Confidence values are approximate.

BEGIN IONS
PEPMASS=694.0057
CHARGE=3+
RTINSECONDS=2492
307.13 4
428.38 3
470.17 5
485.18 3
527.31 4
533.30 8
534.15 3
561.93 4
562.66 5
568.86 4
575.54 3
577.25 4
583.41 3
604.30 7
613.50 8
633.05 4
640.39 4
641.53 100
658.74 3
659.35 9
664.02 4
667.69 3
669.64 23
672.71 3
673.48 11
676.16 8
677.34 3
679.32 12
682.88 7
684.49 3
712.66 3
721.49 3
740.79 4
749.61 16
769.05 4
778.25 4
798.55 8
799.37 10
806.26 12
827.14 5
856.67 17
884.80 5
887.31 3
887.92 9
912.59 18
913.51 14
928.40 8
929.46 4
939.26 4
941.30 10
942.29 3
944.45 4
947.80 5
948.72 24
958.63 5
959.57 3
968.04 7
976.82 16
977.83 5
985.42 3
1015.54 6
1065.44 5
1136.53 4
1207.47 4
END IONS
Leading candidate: [Carbamidomethyl]-KALDSTTVAAHESEIYC[Carbamidomethyl]K 50%; else K[Carbamidomethyl]ALDSTTVAAHESEIYC[Carbamidomethyl]K 25%; else KALD[Carbamidomethyl]STTVAAHESEIYC[Carbamidomethyl]K 15%
Too few site-determining ions to place the modification firmly.
Observed mass: 2078.995 Da
Peak annotations for the leading candidate: y2 307.13 | y3 470.17 | b4 485.18 | y8++ 533.30 | y9++ 568.86 | y4 583.41 | y10++ 604.30 | b12++ 641.53 | b6 673.48 | b14++ 749.61 | y14++ 798.55 | y6 799.37 | b15++ 806.26 | b16++ 887.92 | y16++ 912.59 | y7 928.40 | y7 isotope 929.46 | b9 944.45 | b10 1015.54 | y8 1065.44 | y9 1136.53 | y10 1207.47

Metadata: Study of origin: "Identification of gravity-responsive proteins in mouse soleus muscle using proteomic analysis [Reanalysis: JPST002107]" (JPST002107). Taxonomy: Mus musculus. Sample conditions: strain: C57BL/6J; material: soleus muscle; treatment: hypergravity. Peptides were generated by digestion with trypsin. Instrument = LTQ Orbitrap Elite. MS2 resolution: low (0.5 m/z tolerance).